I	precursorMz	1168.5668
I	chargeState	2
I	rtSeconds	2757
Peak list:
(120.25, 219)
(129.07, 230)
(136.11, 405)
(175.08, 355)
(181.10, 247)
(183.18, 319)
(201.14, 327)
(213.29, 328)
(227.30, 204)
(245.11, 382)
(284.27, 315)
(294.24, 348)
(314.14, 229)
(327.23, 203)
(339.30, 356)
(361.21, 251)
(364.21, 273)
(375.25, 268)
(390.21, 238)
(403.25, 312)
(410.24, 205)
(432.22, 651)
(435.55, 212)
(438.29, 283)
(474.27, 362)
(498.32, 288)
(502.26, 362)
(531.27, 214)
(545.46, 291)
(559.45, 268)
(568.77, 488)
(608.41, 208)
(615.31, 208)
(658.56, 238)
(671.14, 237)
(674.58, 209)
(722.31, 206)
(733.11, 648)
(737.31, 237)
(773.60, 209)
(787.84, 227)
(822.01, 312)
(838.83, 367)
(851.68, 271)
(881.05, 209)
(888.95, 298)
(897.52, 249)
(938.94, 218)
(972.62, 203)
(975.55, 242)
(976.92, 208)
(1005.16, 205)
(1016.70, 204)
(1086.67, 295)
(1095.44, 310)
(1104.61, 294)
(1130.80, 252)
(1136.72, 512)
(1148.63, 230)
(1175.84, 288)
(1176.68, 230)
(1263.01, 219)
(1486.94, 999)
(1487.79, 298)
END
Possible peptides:
1) M[Oxidation]PSAVGYQPTLAEEMGLLQER (very high)
Mods: oxidation on M1
Bond coverage: 13 of 20
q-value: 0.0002
From protein: ATP synthase subunit beta (atpD, P57124)
Precursor neutral mass: 2335.119 Da
Peaks accounted for: 175.08 y1 +R, 432.22 y3 +QE, 545.46 y4 +L, 658.56 y5 +L, 975.55 y8 +EMG, 1104.61 y9 +E, 1486.94 y13, 1095.44 y20++, 245.11 b2 +M[Oxidation]P, 403.25 b4 +SA, 502.26 b5 +V, 559.45 b6 +G, 722.31 b7 +Y, 314.14 b3-H2O, 375.25 a4, 474.27 a5, 531.27 a6, 136.11 Imm-Y, 1487.79 y13 13C

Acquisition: Taxon: Buchnera aphidicola str. APS (Acyrthosiphon pisum). The sample: strain: APS (symbiont of Acyrthosiphon pisum); material: Buchnera cells isolated from pea aphids; host: Acyrthosiphon pisum line LSR1, 4th instar. Digestion enzyme: trypsin. Measured on Orbitrap Fusion. Fragment masses are of low resolution, good to about 0.5 m/z.